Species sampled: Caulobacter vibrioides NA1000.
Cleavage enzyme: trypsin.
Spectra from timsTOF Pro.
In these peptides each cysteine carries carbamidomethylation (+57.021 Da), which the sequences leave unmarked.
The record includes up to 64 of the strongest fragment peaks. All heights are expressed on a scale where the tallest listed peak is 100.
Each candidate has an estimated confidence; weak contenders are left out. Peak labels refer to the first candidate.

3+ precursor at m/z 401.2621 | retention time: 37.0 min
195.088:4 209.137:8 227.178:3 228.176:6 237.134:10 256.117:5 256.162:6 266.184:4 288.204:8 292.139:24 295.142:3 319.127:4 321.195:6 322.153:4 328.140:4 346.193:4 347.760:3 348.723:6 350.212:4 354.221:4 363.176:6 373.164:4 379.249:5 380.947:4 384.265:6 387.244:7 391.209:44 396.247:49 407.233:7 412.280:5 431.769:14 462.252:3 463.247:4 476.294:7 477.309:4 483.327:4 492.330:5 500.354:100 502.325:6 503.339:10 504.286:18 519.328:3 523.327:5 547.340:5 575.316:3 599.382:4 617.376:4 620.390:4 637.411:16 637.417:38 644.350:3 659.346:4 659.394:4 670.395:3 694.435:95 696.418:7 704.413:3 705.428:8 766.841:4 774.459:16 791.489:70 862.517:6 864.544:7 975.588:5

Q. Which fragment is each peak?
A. y2 (288.204), y4 (500.354), y5 (637.417), y6 (694.435), y7 (791.489), y7^2+ (396.247), y8 (862.517), y8^2+ (431.769), b2 (227.178), y3-17 (384.265), y4-17 (483.327), y5-17 (620.390), y7-17 (774.459), internal GH (195.088), internal HV (237.134), internal PGH (292.139), internal APGH (363.176), internal PGHV (391.209), internal PGHVLL (617.376)

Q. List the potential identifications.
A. LILAPGHVLLR (99%)